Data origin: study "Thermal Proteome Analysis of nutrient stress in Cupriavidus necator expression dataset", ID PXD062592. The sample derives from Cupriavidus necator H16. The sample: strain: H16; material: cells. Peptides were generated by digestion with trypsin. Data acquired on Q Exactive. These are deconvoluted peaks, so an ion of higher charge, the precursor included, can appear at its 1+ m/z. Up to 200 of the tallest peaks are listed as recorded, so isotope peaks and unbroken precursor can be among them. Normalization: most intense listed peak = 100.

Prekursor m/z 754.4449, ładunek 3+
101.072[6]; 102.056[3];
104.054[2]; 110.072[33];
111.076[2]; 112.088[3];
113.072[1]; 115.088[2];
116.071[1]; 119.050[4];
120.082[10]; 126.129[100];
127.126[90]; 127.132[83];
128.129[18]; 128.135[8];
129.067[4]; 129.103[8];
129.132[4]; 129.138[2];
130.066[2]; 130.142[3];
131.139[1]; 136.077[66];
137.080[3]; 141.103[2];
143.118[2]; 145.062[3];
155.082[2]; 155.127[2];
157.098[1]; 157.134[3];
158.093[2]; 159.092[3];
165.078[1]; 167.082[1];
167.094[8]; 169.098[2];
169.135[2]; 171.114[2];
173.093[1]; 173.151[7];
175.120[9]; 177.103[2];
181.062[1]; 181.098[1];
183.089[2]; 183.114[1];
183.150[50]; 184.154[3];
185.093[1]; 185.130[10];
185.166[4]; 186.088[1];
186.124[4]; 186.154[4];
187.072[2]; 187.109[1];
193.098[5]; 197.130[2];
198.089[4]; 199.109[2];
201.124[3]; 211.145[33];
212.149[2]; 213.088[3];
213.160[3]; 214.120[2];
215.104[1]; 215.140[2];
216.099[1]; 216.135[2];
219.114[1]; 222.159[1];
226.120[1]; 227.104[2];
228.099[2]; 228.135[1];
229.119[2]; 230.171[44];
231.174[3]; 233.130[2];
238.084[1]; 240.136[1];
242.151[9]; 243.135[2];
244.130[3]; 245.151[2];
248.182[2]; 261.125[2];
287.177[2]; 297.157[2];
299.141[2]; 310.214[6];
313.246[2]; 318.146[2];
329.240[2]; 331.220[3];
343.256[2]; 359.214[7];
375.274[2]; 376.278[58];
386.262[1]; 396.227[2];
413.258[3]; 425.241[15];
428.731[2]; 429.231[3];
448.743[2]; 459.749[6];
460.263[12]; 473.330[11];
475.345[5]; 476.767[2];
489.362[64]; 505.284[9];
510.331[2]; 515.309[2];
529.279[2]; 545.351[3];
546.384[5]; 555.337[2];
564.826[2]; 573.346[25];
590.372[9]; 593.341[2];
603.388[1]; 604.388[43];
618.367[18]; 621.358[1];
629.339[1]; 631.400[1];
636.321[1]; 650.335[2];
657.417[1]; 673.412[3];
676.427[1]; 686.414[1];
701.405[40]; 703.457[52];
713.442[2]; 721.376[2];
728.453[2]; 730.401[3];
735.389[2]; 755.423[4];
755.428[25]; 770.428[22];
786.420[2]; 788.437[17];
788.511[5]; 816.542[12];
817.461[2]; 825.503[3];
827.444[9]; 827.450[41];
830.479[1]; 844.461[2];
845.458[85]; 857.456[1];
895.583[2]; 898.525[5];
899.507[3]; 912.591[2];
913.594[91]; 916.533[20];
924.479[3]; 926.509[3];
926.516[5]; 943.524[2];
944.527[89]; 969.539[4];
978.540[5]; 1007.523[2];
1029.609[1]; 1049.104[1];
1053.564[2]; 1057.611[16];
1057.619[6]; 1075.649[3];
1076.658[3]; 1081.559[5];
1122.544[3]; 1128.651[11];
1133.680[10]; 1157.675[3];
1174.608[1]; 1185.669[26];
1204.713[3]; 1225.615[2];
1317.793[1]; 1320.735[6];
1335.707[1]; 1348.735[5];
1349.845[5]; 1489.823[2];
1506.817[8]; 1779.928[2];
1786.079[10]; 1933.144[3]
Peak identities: 376.278 [y1] | 489.362 [y2] | 604.388 [y3] | 703.457 [y4] | 816.542 [y5] | 913.594 [y6] | 1133.680 [y8] | 1204.713 [y9] | 1317.793 [y10] | 359.214 [b1] | 460.263 [b2] | 573.346 [b3] | 701.405 [b4] | 788.437 [b5] | 845.458 [b6] | 944.527 [b7] | 1057.611 [b8] | 1128.651 [b9] | 1185.669 [b10] | 1348.735 [b11] | 895.583 [y6-H2O] | 555.337 [b3-H2O] | 770.428 [b5-H2O] | 827.444 [b6-H2O] | 926.516 [b7-H2O] | 331.220 [a1] | 545.351 [a3] | 673.412 [a4] | 817.461 [a6] | 916.533 [a7] | 1157.675 [a10] | 1320.735 [a11] | 129.067 [int(AG)] | 129.103 [int(GV-CO)] | 145.062 [int(SG)] | 157.098 [int(GV)] | 157.134 [int(LA-CO)] | 183.150 [int(PI-CO)] | 185.130 [int(LA)] | 185.166 [int(VL-CO)] | 187.109 [int(VD-CO)] | 197.130 [int(TL-H2O)] | 198.089 [int(QS-H2O)] | 201.124 [int(DI-CO)] | 211.145 [int(PI)] | 213.160 [int(VL)] | 215.104 [int(VD)] | 215.140 [int(TL)] | 216.099 [int(QS)] | 226.120 [int(SGV-H2O)] | 229.119 [int(DI)] | 233.130 [int(YP-CO)] | 242.151 [int(LQ)] | 244.130 [int(SGV)] | 261.125 [int(YP)] | 310.214 [int(PIV)] | 318.146 [int(GYP)] | 425.241 [int(PIVD)] | 101.072 [Q immonium] | 102.056 [E immonium] | 136.077 [Y immonium] | 230.171 [tag ion] | 126.129 [tag reporter] | 127.126 [tag reporter] | 127.132 [tag reporter] | 128.129 [tag reporter] | 128.135 [tag reporter] | 129.132 [tag reporter] | 129.138 [tag reporter] | 130.142 [tag reporter] | 131.139 [tag reporter] | 137.080 [Y immonium isotope] | 184.154 [int(PI-CO) isotope] | 212.149 [int(PI) isotope] | 231.174 [tag ion isotope]
Peptide: [+229.1629]-ETLQSGVLAGYPIVDIK[+229.1629]
Estimated probability: 0.99
Chemical formula: C98[13C]8H175N21[15N]2O30
Calculated monoisotopic mass: 2260.3084 Da
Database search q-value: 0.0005
Protein: Elongation factor G (fusA, Q0K4Z4)
Protein's organism: Cupriavidus necator
Neutral mass: 2260.313 Da
Residues the ladder does not order: none